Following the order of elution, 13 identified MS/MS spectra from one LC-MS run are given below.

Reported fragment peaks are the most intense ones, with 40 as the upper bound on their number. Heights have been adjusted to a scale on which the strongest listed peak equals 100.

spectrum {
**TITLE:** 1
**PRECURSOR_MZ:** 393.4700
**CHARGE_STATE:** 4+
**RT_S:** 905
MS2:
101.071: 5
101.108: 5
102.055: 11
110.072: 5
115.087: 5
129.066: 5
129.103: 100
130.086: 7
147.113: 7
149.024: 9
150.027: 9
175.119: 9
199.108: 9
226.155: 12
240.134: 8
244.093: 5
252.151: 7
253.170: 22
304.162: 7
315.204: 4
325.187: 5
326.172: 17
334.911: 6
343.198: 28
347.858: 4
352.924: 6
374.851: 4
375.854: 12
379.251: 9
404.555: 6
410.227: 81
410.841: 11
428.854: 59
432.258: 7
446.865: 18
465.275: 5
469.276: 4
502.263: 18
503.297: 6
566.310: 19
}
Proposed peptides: {"KVDPKKDQEAKER": "99%"}
PTMs: none
Monoisotopic mass: 1569.8475 Da
Precursor error: +2.2 ppm
From protein: Large ribosomal subunit protein mL40 (MRPL40, Q9NQ50)
Species: Homo sapiens
Fragment assignments:
| m/z | ion |
|---|---|
| 175.119 | y1 |
| 304.162 | y2 |
| 432.258 | y3 |
| 503.297 | y4 |
| 252.151 | y4(2+) |
| 502.263 | y8(2+) |
| 566.310 | y9(2+) |
| 410.227 | y10(3+) |
| 343.198 | b3 |
| 325.187 | b3-H2O |
| 326.172 | b3-NH3 |
| 101.108 | a1 |
| 315.204 | a3 |
| 469.276 | internal DPKK |
| 101.071 | imm Q |
| 102.055 | imm E |

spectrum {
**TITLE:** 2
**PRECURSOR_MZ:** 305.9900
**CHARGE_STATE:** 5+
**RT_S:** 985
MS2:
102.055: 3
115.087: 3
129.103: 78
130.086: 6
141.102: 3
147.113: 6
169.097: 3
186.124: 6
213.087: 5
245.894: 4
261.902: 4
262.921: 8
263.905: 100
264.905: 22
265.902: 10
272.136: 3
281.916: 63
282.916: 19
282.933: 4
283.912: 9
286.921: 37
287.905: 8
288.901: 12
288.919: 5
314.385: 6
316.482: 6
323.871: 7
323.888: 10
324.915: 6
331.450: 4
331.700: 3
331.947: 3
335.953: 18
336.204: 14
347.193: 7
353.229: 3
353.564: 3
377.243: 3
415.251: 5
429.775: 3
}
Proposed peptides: {"GKPDAAKKGVVKAEK": "90%"}
PTMs: none
Monoisotopic mass: 1524.8988 Da
Precursor error: +9.7 ppm
From protein: High mobility group protein B1 (HMGB1, P09429)
Species: Homo sapiens
Fragment assignments:
| m/z | ion |
|---|---|
| 147.113 | y1 |
| 347.193 | y3 |
| 429.775 | y8(2+) |
| 353.229 | y10(3+) |
| 415.251 | y12(3+) |
| 186.124 | b2 |
| 129.103 | y1-H2O |
| 130.086 | y1-NH3 |
| 169.097 | b2-NH3 |
| 102.055 | imm E |
| 353.564 | y10(3+)+i |

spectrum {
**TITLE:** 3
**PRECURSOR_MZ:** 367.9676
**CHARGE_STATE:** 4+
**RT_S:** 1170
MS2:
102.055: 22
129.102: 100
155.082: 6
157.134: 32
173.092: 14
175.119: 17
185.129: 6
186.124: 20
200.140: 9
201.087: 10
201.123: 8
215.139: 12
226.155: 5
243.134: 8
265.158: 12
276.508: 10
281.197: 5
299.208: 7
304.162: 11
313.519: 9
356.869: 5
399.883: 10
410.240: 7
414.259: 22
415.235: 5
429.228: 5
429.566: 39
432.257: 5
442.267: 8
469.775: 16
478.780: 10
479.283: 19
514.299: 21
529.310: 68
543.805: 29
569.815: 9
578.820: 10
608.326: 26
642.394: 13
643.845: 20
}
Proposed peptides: {"AKLEAEGKIPKER": "99%"}
PTMs: none
Monoisotopic mass: 1467.8409 Da
Precursor error: +0.2 ppm
From protein: Nuclear transcription factor Y subunit alpha (NFYA, P23511)
Species: Homo sapiens
Fragment assignments:
| m/z | ion |
|---|---|
| 175.119 | y1 |
| 304.162 | y2 |
| 432.257 | y3 |
| 529.310 | y4 |
| 265.158 | y4(2+) |
| 642.394 | y5 |
| 414.259 | y7(2+) |
| 276.508 | y7(3+) |
| 478.780 | y8(2+) |
| 514.299 | y9(2+) |
| 578.820 | y10(2+) |
| 200.140 | b2 |
| 442.267 | b4 |
| 469.775 | y8-H2O(2+) |
| 569.815 | y10-H2O(2+) |
| 299.208 | internal GKI |
| 102.055 | imm E |

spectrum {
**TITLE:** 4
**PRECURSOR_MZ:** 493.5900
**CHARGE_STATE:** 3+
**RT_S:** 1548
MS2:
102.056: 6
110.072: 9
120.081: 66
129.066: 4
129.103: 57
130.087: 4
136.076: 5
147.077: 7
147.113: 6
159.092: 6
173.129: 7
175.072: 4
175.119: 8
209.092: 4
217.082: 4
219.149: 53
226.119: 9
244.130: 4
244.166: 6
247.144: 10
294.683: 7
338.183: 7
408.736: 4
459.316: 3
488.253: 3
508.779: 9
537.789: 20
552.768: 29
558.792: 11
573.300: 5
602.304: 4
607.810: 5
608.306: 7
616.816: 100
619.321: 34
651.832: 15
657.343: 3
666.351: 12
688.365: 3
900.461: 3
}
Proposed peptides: {"FVSEAELDERRK": "99%"}
PTMs: none
Monoisotopic mass: 1477.7525 Da
Precursor error: -2.9 ppm
From protein: PSME3-interacting protein (PSME3IP1, Q9GZU8)
Species: Homo sapiens
Fragment assignments:
| m/z | ion |
|---|---|
| 147.113 | y1 |
| 459.316 | y3 |
| 294.683 | y4(2+) |
| 408.736 | y6(2+) |
| 508.779 | y8(2+) |
| 573.300 | y9(2+) |
| 616.816 | y10(2+) |
| 666.351 | y11(2+) |
| 247.144 | b2 |
| 129.103 | y1-H2O |
| 130.087 | y1-NH3 |
| 607.810 | y10-H2O(2+) |
| 608.306 | y10-NH3(2+) |
| 657.343 | y11-H2O(2+) |
| 219.149 | a2 |
| 217.082 | internal SE |
| 102.056 | imm E |
| 120.081 | imm F |

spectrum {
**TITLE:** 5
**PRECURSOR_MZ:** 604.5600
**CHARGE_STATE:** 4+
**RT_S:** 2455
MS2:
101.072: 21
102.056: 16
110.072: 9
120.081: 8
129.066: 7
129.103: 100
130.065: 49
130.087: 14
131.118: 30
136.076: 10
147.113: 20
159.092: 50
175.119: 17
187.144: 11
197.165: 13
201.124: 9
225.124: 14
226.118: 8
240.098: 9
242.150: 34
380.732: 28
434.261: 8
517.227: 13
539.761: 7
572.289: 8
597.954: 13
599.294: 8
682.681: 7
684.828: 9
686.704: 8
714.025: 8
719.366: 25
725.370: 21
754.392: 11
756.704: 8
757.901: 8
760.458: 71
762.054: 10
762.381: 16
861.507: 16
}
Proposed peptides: {"LQQQEQREEAQWTPTKLSSK": "90%"}
PTMs: none
Monoisotopic mass: 2414.2190 Da
Precursor error: -3.4 ppm
From protein: Centrosomal protein of 170 kDa (CEP170, Q5SW79)
Species: Homo sapiens
Fragment assignments:
| m/z | ion |
|---|---|
| 147.113 | y1 |
| 434.261 | y4 |
| 760.458 | y7 |
| 380.732 | y7(2+) |
| 861.507 | y8 |
| 682.681 | y17(3+) |
| 725.370 | y18(3+) |
| 242.150 | b2 |
| 684.828 | b11(2+) |
| 129.103 | y1-H2O |
| 130.087 | y1-NH3 |
| 225.124 | b2-NH3 |
| 101.072 | imm Q |
| 102.056 | imm E |
| 159.092 | imm W |

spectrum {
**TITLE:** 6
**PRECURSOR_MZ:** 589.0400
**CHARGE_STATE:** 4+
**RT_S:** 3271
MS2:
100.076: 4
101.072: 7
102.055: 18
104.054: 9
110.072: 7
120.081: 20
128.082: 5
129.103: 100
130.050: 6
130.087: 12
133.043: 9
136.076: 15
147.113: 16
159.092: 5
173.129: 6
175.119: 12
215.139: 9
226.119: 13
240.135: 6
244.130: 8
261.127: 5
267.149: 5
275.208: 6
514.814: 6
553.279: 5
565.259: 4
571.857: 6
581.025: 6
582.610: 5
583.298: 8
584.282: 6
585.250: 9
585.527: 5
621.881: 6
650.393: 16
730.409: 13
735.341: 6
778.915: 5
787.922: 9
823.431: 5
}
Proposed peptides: {"M(ox)LGETC(cam)ADC(cam)GTILLQDKQRK": "90%"}
PTMs: oxidation on M1, carbamidomethylation on C6 and carbamidomethylation on C9
Monoisotopic mass: 2352.1236 Da
Precursor error: +3.1 ppm
From protein: Protein ZNRD2 (ZNRD2, O60232)
Species: Homo sapiens
Fragment assignments:
| m/z | ion |
|---|---|
| 147.113 | y1 |
| 514.814 | y8(2+) |
| 621.881 | y10(2+) |
| 650.393 | y11(2+) |
| 730.409 | y12(2+) |
| 787.922 | y13(2+) |
| 823.431 | y14(2+) |
| 261.127 | b2 |
| 129.103 | y1-H2O |
| 130.087 | y1-NH3 |
| 778.915 | y13-H2O(2+) |
| 101.072 | imm Q |
| 102.055 | imm E |
| 104.054 | imm M |
| 133.043 | imm C(cam) |

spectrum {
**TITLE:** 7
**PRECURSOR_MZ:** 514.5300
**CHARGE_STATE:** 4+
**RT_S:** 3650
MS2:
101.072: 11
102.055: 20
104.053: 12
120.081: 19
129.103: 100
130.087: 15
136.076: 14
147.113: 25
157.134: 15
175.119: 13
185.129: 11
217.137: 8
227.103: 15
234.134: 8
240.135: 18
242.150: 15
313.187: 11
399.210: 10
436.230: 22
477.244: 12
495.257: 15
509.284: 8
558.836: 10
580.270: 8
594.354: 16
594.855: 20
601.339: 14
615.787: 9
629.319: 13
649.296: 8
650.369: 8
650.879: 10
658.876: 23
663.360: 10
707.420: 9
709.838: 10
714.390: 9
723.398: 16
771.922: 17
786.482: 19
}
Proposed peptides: {"EKGPTPEEAIQKLKETEK": "90%"}
PTMs: none
Monoisotopic mass: 2054.0895 Da
Precursor error: +0.7 ppm
From protein: Charged multivesicular body protein 4a (CHMP4A, Q9BY43)
Species: Homo sapiens
Fragment assignments:
| m/z | ion |
|---|---|
| 147.113 | y1 |
| 558.836 | y9(2+) |
| 594.354 | y10(2+) |
| 658.876 | y11(2+) |
| 723.398 | y12(2+) |
| 771.922 | y13(2+) |
| 129.103 | y1-H2O |
| 130.087 | y1-NH3 |
| 714.390 | y12-H2O(2+) |
| 240.135 | b2-H2O |
| 495.257 | b5-H2O |
| 102.055 | a1 |
| 313.187 | internal AIQ |
| 101.072 | imm Q |
| 594.855 | y10(2+)+i |

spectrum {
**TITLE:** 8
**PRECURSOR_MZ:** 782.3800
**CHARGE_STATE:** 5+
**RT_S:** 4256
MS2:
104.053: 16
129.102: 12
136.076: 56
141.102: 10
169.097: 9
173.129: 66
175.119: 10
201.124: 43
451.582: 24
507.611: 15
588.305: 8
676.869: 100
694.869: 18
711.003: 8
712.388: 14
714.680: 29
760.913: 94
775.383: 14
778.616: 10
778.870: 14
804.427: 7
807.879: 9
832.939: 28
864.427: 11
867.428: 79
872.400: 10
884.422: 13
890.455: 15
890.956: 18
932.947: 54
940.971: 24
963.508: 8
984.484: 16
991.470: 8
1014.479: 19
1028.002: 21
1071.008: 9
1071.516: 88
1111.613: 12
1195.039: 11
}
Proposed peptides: {"SRPEAVSHPLNTVTEDMYTN(deam)GSPAPGSPAQVKGQEVR": "90%"}
PTMs: deamidation on N20
Monoisotopic mass: 3906.8806 Da
Precursor error: -4.4 ppm
From protein: 55 kDa erythrocyte membrane protein (MPP1, Q00013)
Species: Homo sapiens
Fragment assignments:
| m/z | ion |
|---|---|
| 175.119 | y1 |
| 588.305 | y5 |
| 1111.613 | y10 |
| 676.869 | y13(2+) |
| 451.582 | y13(3+) |
| 712.388 | y14(2+) |
| 760.913 | y15(2+) |
| 507.611 | y15(3+) |
| 804.427 | y16(2+) |
| 832.939 | y17(2+) |
| 890.455 | y18(2+) |
| 940.971 | y19(2+) |
| 864.427 | b8 |
| 694.869 | b13(2+) |
| 867.428 | b16(2+) |
| 932.947 | b17(2+) |
| 1014.479 | b18(2+) |
| 141.102 | internal PA-CO |
| 169.097 | internal PA |
| 173.129 | internal TV-CO |
| 201.124 | internal TV |
| 104.053 | imm M |
| 136.076 | imm Y |
| 890.956 | y18(2+)+i |

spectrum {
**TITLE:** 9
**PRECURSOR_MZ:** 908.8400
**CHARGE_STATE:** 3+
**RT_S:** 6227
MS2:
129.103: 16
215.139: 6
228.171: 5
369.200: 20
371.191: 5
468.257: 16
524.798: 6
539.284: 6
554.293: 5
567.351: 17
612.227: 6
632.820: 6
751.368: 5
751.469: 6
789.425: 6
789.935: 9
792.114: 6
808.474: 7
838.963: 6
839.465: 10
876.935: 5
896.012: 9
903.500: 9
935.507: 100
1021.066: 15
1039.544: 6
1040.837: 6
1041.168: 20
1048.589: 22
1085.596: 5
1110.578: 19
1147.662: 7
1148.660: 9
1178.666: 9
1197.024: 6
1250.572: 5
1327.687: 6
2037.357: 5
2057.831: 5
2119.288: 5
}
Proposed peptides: {"ELQSVKPQEAPKELVIPLIQN(deam)GHR": "85%"}
PTMs: deamidation on N21
Monoisotopic mass: 2723.4970 Da
Precursor error: +0.4 ppm
From protein: G-patch domain and KOW motifs-containing protein (GPKOW, Q92917)
Species: Homo sapiens
Fragment assignments:
| m/z | ion |
|---|---|
| 369.200 | y3 |
| 935.507 | y8 |
| 468.257 | y8(2+) |
| 1048.589 | y9 |
| 524.798 | y9(2+) |
| 1147.662 | y10 |
| 371.191 | b3 |
| 1039.544 | b9 |
| 1110.578 | b10 |
| 789.425 | b14(2+) |
| 838.963 | b15(2+) |
| 1178.666 | b21(2+) |
| 539.284 | b5-H2O |
| 215.139 | a2 |
| 228.171 | internal VK |
| 567.351 | internal PKELV |
| 839.465 | b15(2+)+i |
| 1148.660 | y10+i |

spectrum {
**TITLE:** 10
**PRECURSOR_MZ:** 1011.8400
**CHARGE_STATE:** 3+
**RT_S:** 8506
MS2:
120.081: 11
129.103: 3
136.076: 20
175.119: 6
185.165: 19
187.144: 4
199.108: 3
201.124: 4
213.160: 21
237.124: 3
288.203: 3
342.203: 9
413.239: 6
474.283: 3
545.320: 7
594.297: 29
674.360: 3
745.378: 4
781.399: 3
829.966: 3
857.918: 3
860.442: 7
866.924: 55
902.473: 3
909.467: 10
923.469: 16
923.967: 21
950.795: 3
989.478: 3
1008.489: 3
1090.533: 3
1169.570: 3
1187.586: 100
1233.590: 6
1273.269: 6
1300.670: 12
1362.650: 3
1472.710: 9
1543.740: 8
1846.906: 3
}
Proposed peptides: {"IVEAANKKEVDYEAGDIPTEWEAWIR selected as M+1": "90%"}
PTMs: none
Monoisotopic mass: 3031.4927 Da
From protein: NADH dehydrogenase [ubiquinone] 1 alpha subcomplex assembly factor 2 (NDUFAF2, Q8N183)
Species: Homo sapiens
Fragment assignments:
| m/z | ion |
|---|---|
| 175.119 | y1 |
| 288.203 | y2 |
| 474.283 | y3 |
| 545.320 | y4 |
| 674.360 | y5 |
| 860.442 | y6 |
| 989.478 | y7 |
| 1090.533 | y8 |
| 1187.586 | y9 |
| 594.297 | y9(2+) |
| 1300.670 | y10 |
| 1472.710 | y12 |
| 213.160 | b2 |
| 342.203 | b3 |
| 413.239 | b4 |
| 745.378 | b13(2+) |
| 866.924 | b16(2+) |
| 923.469 | b17(2+) |
| 1169.570 | y9-H2O |
| 857.918 | b16-H2O(2+) |
| 185.165 | a2 |
| 199.108 | internal PT |
| 136.076 | imm Y |
| 923.967 | b17(2+)+i |

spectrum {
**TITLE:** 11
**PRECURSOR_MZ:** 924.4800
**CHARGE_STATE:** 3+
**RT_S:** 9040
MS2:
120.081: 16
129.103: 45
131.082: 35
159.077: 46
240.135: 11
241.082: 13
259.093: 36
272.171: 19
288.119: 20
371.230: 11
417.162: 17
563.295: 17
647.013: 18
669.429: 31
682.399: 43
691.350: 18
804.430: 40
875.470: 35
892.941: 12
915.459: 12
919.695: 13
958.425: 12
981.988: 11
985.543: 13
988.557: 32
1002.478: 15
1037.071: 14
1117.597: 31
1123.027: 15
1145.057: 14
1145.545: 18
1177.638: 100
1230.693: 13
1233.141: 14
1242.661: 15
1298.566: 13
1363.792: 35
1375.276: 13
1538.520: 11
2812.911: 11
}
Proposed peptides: {"SAEEPWTQNQQKLLELALQQYPR selected as M+1": "90%"}
PTMs: none
Monoisotopic mass: 2769.4086 Da
From protein: DnaJ homolog subfamily C member 1 (DNAJC1, Q96KC8)
Species: Homo sapiens
Fragment assignments:
| m/z | ion |
|---|---|
| 272.171 | y2 |
| 563.295 | y4 |
| 691.350 | y5 |
| 804.430 | y6 |
| 875.470 | y7 |
| 988.557 | y8 |
| 1117.597 | y9 |
| 1230.693 | y10 |
| 985.543 | y16(2+) |
| 1177.638 | y19(2+) |
| 159.077 | b2 |
| 288.119 | b3 |
| 417.162 | b4 |
| 1233.141 | y20-H2O(2+) |
| 131.082 | a2 |
| 241.082 | internal EE-H2O |
| 259.093 | internal EE |

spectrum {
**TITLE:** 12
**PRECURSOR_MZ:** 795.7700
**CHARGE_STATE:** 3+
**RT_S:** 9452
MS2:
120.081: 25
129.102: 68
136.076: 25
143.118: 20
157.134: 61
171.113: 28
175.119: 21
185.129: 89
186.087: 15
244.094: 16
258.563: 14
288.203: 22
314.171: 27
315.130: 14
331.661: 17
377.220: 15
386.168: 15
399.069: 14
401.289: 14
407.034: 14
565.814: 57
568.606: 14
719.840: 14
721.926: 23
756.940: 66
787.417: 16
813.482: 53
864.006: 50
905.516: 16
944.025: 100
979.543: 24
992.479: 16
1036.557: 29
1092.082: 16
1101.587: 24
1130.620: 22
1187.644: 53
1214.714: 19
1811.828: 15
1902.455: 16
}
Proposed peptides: {"LAENAC(cam)TLADLTEGQVGKLLIR": "90%"}
PTMs: carbamidomethylation on C6
Monoisotopic mass: 2384.2733 Da
Precursor error: +6.2 ppm
From protein: DNA-directed RNA polymerase III subunit RPC4 (POLR3D, P05423)
Species: Homo sapiens
Fragment assignments:
| m/z | ion |
|---|---|
| 175.119 | y1 |
| 288.203 | y2 |
| 401.289 | y3 |
| 756.940 | y14(2+) |
| 813.482 | y15(2+) |
| 864.006 | y16(2+) |
| 944.025 | y17(2+) |
| 979.543 | y18(2+) |
| 1036.557 | y19(2+) |
| 185.129 | b2 |
| 314.171 | b3 |
| 1092.082 | y20-H2O(2+) |
| 157.134 | a2 |
| 186.087 | internal NA |
| 244.094 | internal EN |
| 315.130 | internal AEN |
| 386.168 | internal AENA |

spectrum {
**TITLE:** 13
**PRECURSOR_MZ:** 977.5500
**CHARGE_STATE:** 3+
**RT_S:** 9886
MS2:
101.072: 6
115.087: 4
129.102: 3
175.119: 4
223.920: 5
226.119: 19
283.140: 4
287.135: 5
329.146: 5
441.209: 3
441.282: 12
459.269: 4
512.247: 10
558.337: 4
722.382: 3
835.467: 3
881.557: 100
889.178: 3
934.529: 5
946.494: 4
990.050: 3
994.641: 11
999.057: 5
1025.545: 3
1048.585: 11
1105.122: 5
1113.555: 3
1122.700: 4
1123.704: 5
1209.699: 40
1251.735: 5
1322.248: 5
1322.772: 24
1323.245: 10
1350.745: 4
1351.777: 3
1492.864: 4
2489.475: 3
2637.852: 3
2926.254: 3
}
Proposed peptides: {"ASAGPQPLLVQSC(cam)KAVAEQIPLLVQGVR selected as M+1": "90%"}
PTMs: carbamidomethylation on C13
Monoisotopic mass: 2928.6219 Da
From protein: Talin-1 (TLN1, Q9Y490)
Species: Homo sapiens
Fragment assignments:
| m/z | ion |
|---|---|
| 175.119 | y1 |
| 459.269 | y4 |
| 558.337 | y5 |
| 881.557 | y8 |
| 441.282 | y8(2+) |
| 994.641 | y9 |
| 1122.700 | y10 |
| 1251.735 | y11 |
| 1322.772 | y12 |
| 1209.699 | y22(2+) |
| 1322.248 | y24(2+) |
| 287.135 | b4 |
| 512.247 | b6 |
| 722.382 | b8 |
| 835.467 | b9 |
| 934.529 | b10 |
| 990.050 | y18-NH3(2+) |
| 226.119 | internal PQ |
| 283.140 | internal GPQ |
| 329.146 | internal AEQ |
| 101.072 | imm Q |
| 1123.704 | y10+i |

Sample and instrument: Source organism: Homo sapiens. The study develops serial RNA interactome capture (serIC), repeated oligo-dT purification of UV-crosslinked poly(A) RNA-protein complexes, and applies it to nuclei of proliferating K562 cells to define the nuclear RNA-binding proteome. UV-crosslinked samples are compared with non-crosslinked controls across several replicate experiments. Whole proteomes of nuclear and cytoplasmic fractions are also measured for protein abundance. Conditions of this sample: strain: K562; material: cytoplasmic fraction; extract: total protein; method: nanoLC-MS/MS Q Exactive Plus, data-dependent. Protease used: trypsin. Which fragmentation method? HCD.